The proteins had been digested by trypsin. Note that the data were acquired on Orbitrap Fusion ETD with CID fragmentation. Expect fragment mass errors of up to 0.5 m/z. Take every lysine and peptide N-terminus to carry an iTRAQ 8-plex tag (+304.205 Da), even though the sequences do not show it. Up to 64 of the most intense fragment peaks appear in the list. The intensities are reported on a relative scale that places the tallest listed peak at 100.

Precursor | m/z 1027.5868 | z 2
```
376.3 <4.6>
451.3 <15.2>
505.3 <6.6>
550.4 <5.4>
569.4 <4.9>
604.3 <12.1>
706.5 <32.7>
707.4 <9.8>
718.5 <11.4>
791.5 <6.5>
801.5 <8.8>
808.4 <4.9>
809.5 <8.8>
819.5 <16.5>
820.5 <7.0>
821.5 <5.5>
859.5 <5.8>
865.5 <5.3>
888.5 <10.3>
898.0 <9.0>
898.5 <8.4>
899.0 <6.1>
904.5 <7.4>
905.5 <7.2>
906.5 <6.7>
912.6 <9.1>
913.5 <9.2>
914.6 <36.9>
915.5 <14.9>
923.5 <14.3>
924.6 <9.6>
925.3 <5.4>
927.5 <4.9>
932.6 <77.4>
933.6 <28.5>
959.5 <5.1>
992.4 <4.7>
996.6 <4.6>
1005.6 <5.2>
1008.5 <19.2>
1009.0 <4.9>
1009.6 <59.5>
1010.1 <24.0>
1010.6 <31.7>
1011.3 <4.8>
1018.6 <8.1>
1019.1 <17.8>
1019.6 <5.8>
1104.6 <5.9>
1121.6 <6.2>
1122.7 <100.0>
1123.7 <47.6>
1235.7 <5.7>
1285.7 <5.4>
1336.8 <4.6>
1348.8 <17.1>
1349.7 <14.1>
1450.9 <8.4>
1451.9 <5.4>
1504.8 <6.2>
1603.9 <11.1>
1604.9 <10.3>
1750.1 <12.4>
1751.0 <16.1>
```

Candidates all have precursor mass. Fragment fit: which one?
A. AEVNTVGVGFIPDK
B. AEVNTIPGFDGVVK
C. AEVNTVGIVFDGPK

It's B: AEVNTIPGFDGVVK.

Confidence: confident
Ions assigned:
451.3	y1
550.4	y2
706.5	y4
821.5	y5
1122.7	y8
1235.7	y9
1336.8	y10
1450.9	y11
376.3	b1
505.3	b2
604.3	b3
718.5	b4
819.5	b5
932.6	b6
1348.8	b10
1504.8	b12
1603.9	b13
1008.5	y7-NH3
1104.6	y8-H2O
801.5	b5-H2O
914.6	b6-H2O
791.5	a5
904.5	a6
1018.6	precursor-H2O²⁺
707.4	y4 13C
820.5	b5 13C
933.6	b6 13C
1123.7	y8 13C
1349.7	b10 13C
1451.9	y11 13C
1604.9	b13 13C